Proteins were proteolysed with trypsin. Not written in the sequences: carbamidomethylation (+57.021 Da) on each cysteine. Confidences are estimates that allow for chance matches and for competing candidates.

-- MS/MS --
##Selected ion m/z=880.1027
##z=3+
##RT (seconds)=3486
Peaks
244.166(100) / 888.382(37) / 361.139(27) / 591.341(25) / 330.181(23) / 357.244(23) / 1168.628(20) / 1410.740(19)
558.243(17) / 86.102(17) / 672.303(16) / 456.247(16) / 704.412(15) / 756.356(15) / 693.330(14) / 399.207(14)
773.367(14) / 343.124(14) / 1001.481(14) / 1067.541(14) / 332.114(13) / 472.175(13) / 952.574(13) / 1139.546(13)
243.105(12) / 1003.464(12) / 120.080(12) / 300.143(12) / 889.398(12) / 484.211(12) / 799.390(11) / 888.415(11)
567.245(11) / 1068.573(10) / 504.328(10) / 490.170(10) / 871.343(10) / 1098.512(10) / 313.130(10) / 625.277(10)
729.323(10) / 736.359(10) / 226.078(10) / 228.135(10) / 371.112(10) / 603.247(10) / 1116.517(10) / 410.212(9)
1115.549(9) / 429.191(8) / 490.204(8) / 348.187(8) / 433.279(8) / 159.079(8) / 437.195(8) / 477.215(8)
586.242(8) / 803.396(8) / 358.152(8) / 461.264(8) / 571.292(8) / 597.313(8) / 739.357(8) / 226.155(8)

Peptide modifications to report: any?
No.

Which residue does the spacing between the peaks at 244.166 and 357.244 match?
Subtraction gives 113.078, which matches the residue mass of leucine or isoleucine (L/I) (113.084).

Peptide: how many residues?
A total of 25 residues.

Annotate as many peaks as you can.
244.166 y2, 357.244 y3, 504.328 y4, 591.341 y5, 1168.628 y10, 1410.740 y12, 159.079 b2, 361.139 b4, 490.170 b5, 773.367 b8, 888.382 b9, 1001.481 b10, 226.155 y2-H2O, 343.124 b4-H2O, 472.175 b5-H2O, 228.135 int. LGG, 120.080 imm(F)

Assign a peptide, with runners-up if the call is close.
TGSDELGLDLGGLNQTDTFISFIPK, very high

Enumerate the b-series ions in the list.
b2, b4, b5, b8, b9 and b10.

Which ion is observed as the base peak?
The identity of the m/z 244.166 peak is y2: the last 2 residues (PK), charge 1+.

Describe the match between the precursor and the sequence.
-11.8 ppm, based on a calculated m/z of 880.1131.

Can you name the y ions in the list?
y2, y3, y4, y5, y10 and y12.